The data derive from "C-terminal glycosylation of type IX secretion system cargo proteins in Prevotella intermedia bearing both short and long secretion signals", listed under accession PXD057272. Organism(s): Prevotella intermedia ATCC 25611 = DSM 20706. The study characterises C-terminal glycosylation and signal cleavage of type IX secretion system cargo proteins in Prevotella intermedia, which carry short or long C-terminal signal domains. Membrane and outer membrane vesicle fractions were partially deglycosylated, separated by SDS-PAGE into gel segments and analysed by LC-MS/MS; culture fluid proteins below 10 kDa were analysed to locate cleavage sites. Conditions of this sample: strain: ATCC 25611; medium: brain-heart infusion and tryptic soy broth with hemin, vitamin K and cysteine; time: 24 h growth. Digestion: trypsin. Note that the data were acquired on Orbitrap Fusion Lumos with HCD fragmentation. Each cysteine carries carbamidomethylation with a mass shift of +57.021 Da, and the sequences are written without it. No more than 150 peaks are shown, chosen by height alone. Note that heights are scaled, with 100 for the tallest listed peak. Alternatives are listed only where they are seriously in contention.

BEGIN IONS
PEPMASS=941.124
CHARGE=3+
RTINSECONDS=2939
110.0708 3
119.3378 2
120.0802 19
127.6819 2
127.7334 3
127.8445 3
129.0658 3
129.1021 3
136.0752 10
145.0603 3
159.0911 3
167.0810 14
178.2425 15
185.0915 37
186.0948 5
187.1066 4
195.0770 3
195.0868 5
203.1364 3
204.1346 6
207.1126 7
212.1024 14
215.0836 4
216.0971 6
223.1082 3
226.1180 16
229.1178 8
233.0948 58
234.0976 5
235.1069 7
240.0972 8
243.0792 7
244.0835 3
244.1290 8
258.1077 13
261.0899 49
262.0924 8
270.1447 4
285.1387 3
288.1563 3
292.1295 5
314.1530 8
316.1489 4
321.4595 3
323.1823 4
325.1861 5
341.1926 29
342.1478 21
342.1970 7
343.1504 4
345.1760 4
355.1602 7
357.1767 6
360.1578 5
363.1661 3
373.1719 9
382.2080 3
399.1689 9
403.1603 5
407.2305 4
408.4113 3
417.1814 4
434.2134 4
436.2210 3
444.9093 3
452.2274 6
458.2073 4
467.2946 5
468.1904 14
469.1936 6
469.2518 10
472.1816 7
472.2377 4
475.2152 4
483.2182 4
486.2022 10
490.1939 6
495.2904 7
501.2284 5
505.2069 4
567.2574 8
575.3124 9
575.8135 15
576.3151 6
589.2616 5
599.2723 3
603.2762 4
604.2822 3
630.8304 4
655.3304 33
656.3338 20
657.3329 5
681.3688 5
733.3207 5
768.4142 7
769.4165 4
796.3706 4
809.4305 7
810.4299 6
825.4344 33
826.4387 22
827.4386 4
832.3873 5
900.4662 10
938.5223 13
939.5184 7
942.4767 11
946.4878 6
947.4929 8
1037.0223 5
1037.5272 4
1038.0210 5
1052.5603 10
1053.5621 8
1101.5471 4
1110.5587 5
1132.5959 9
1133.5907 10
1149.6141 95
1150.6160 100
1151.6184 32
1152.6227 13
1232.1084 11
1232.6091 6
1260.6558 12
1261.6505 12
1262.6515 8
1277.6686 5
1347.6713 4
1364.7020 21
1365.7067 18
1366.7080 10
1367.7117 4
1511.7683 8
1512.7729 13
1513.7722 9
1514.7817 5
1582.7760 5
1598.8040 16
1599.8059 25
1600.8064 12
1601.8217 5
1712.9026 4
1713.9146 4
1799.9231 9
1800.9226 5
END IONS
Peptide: EMVGSVEQYSLSFSQPNLGIWQHGK
Chance of being right: 99%
Runners-up: none in contention
Elemental formula: C126H189N33O39S | Monoisotopic mass: 2820.3541 Da | Explained intensity: 74% | Bonds covered: 17 of 24 | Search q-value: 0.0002 | Neutral mass: 2820.350 Da | Order taken from the database: E1-M2, S5-V6, E7-L11, G24-K25
Annotated peaks: {"110.07": "imm H", "120.08": "imm F", "129.10": "y1-H2O", "136.08": "imm Y", "145.06": "int(GS)", "159.09": "imm W", "187.11": "y2-NH3", "195.09": "int(HG)", "204.13": "y2", "207.11": "int(SF-CO)", "212.10": "int(PN)", "216.10": "int(SQ)", "226.12": "int(QP)", "229.12": "int(VE)", "233.09": "a2", "234.10": "a2 isotope", "235.11": "int(SF)", "240.10": "int(EQ-H2O)", "243.08": "b2-H2O", "244.08": "b2-H2O isotope", "244.13": "int(VGS)", "258.11": "int(EQ)", "261.09": "b2", "262.09": "b2 isotope", "270.14": "int(SLS-H2O)", "288.16": "int(SLS)", "292.13": "int(QY)", "316.15": "int(SVE)", "323.18": "y3-H2O", "325.19": "int(PNL)", "341.19": "y3", "342.15": "b3-H2O", "342.20": "y3 isotope", "343.15": "b3-H2O isotope", "357.18": "int(VEQ)", "360.16": "b3", "363.17": "int(FSQ)", "373.17": "int(GSVE)", "382.21": "int(PNLG)", "399.17": "b4-H2O", "417.18": "b4", "452.23": "y4-NH3", "469.25": "y4", "486.20": "b5-H2O", "495.29": "int(PNLGI)", "575.31": "y10 2+", "603.28": "b6", "604.28": "b6 isotope", "630.83": "y11-NH3 2+", "655.33": "y5", "656.33": "y5 isotope", "657.33": "y5 2nd isotope", "681.37": "int(PNLGIW)", "768.41": "y6", "769.42": "y6 isotope", "825.43": "y7", "826.44": "y7 isotope", "827.44": "y7 2nd isotope", "938.52": "y8", "939.52": "y8 isotope", "1052.56": "y9", "1053.56": "y9 isotope", "1132.60": "y10-NH3", "1133.59": "y10-NH3 isotope", "1149.61": "y10", "1150.62": "y10 isotope", "1151.62": "y10 2nd isotope", "1152.62": "y10 3rd isotope", "1260.66": "y11-NH3", "1261.65": "y11-NH3 isotope", "1262.65": "y11-NH3 2nd isotope", "1277.67": "y11", "1347.67": "y12-NH3", "1364.70": "y12", "1365.71": "y12 isotope", "1366.71": "y12 2nd isotope", "1367.71": "y12 3rd isotope", "1511.77": "y13", "1512.77": "y13 isotope", "1513.77": "y13 2nd isotope", "1514.78": "y13 3rd isotope", "1598.80": "y14", "1599.81": "y14 isotope", "1600.81": "y14 2nd isotope", "1601.82": "y14 3rd isotope"}